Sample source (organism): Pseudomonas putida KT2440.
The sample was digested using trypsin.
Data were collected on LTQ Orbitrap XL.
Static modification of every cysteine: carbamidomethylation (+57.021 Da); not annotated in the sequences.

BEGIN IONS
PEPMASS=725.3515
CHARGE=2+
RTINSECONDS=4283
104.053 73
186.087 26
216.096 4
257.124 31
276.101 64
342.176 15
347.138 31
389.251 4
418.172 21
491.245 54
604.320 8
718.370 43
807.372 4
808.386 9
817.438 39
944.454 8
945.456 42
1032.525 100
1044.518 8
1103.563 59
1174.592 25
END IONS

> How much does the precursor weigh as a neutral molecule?
(m/z − 1.00728) × 2 = 1448.688 Da.

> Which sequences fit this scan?
SGMAASQVNISQEK
Match probability: 0.99

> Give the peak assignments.
m/z 491.245: y4
m/z 604.320: y5
m/z 718.370: y6
m/z 817.438: y7
m/z 1032.525: y9
m/z 1103.563: y10
m/z 1174.592: y11
m/z 276.101: b3
m/z 347.138: b4
m/z 418.172: b5
m/z 216.096: internal-SQ
m/z 342.176: internal-QVN
m/z 104.053: M immonium

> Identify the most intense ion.
That's y9 at m/z 1032.525, in other words the last 9 residues (SQVNISQEK), charge 1+.